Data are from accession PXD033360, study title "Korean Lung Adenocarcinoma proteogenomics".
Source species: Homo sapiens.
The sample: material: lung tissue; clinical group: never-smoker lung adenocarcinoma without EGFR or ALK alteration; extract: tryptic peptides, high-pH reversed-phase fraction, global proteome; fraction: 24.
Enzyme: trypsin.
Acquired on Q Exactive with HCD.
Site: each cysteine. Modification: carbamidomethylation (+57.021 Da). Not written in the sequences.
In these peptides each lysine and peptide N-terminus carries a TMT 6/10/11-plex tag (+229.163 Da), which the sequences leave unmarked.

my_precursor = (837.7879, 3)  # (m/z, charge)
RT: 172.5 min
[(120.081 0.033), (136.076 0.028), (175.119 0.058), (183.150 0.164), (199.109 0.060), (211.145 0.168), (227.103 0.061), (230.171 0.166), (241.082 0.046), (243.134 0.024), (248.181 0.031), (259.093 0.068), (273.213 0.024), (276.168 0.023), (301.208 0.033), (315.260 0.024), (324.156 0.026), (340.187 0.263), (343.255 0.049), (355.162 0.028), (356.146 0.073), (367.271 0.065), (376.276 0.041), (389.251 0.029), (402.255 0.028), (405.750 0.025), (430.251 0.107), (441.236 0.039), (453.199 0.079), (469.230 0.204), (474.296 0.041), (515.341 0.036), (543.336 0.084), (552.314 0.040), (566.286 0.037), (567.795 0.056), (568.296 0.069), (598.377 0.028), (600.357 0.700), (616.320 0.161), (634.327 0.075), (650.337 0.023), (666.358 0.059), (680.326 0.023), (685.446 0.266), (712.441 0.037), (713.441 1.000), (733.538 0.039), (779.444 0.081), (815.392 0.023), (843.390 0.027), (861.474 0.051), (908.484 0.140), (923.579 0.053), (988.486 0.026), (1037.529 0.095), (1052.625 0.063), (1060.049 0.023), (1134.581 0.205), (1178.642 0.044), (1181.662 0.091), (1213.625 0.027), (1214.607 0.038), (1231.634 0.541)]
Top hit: AELGIPLEEVPPEEINYLTR (99%)
Formula: C111[13C]4H184N25[15N]O36
Mass error: -2.1 ppm
Matched intensity: 88%
Protein: Isopentenyl-diphosphate Delta-isomerase 1 (IDI1, Q13907)
Protein's organism: Homo sapiens
Observed mass: 2510.342 Da
Order taken from the database: P6-L7
Peak assignments: Y immonium 136.076, y1 175.119, internal IP-CO 183.150, internal PE-CO 199.109, internal IP 211.145, internal PE 227.103, intact tag 230.171, internal EE-H2O 241.082, internal EL 243.134, internal EE 259.093, a1 273.213, y2 276.168, b1 301.208, internal PPE 324.156, internal PLE 340.187, internal PEE 356.146, y3 389.251, a2 402.255, b2 430.251, internal PPEE 453.199, internal PLEE 469.230, a3 515.341, b3 543.336, y4 552.314, internal PPEEI 566.286, y9++ 567.795, internal PLEEV 568.296, b4 600.357, y10++ 616.320, y5 666.358, internal PPEEIN 680.326, a5 685.446, b5 713.441, y6 779.444, y7 908.484, b7 923.579, y8 1037.529, b8 1052.625, y9 1134.581, b9 1181.662, y10-H2O 1213.625, y10-NH3 1214.607, y10 1231.634